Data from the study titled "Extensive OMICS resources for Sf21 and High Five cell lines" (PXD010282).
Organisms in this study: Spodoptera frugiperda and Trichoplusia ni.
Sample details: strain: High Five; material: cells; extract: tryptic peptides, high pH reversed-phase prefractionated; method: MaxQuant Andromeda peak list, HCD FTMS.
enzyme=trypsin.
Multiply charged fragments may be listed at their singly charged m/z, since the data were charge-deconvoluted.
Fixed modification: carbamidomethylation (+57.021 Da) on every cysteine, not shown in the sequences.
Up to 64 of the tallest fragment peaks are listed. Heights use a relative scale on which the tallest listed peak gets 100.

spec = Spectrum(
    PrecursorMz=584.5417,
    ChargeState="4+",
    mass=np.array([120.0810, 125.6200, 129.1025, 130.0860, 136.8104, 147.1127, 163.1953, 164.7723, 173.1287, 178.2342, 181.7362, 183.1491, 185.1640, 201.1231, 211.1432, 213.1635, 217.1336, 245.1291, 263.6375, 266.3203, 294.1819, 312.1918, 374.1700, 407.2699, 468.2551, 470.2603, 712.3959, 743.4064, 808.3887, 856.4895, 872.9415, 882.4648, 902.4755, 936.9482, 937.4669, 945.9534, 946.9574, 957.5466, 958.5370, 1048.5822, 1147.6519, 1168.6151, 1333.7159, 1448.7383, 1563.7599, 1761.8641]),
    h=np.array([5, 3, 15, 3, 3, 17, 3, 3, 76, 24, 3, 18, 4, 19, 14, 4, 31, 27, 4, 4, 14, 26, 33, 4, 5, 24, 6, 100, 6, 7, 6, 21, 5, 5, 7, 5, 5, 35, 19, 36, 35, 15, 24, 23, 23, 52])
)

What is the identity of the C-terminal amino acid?
That is lysine (K).

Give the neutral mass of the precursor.
2334.138 Da. Working: subtract the proton mass 1.00728 from the m/z, then multiply by 4.

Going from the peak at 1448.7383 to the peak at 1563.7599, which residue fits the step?
The gap is 115.0216, which matches aspartate (D), residue mass 115.0269.

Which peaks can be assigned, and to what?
{"147.11": "y1", "468.26": "y7 2+", "1048.58": "y8", "1147.65": "y9", "1333.72": "y11", "1448.74": "y12", "1563.76": "y13", "1761.86": "y15", "945.95": "y16 2+", "201.12": "b2", "129.10": "y1-H2O", "130.09": "y1-NH3", "936.95": "y16-H2O 2+", "173.13": "a2", "374.17": "int PFE", "120.08": "Imm-F"}

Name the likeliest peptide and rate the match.
SLPFEPTDDGEVLDRPEYKK [0.99]

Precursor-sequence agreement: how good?
Computed m/z 584.5418, giving -0.1 ppm error.